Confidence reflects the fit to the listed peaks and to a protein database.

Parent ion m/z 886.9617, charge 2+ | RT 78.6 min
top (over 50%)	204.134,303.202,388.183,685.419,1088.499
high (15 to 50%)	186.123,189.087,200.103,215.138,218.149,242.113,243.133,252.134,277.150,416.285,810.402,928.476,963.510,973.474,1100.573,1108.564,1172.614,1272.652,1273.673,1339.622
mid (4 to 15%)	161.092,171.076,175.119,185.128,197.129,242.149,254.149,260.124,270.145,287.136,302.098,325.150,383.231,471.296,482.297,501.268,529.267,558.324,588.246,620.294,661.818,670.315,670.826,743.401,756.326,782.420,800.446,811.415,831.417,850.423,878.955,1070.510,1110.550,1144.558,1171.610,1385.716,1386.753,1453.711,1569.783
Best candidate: TSAQITAHYDPATLVGK (firm)
PTMs: none
Chemical formula: C78H125N21O26
Mass error: -0.9 ppm
Matched intensity: 68%
Protein: Chaperonin csaA (csaA, Q5LUZ0)
Taxon: Ruegeria pomeroyi
Measured neutral mass: 1771.909 Da
Labelled peaks:
* 161.092 = a2
* 171.076 = b2-H2O
* 186.123 = y2-H2O
* 189.087 = b2
* 197.129 = internal IT-H2O
* 200.103 = internal AQ
* 204.134 = y2
* 215.138 = internal IT
* 242.113 = b3-H2O
* 242.149 = internal QI
* 252.134 = internal PAT-H2O
* 260.124 = b3
* 270.145 = internal PAT
* 287.136 = internal SAQ
* 303.202 = y3
* 383.231 = internal PATL
* 388.183 = b4
* 416.285 = y4
* 482.297 = internal PATLV
* 501.268 = b5
* 620.294 = b12-NH3 2+
* 670.315 = b13-H2O 2+
* 685.419 = y7
* 800.446 = y8
* 810.402 = b8
* 963.510 = y9
* 973.474 = b9
* 1088.499 = b10
* 1100.573 = y10
* 1171.610 = y11
* 1272.652 = y12
* 1339.622 = b13-H2O
* 1453.711 = b14-NH3
* 1569.783 = b15

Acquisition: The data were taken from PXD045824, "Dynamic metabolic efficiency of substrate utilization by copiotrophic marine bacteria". Species in the dataset: Alteromonas macleodii and Ruegeria pomeroyi DSS-3. The sample: strain: DSS-3; material: cells; medium: acetate. The digest was prepared with trypsin. MS used: Orbitrap Fusion.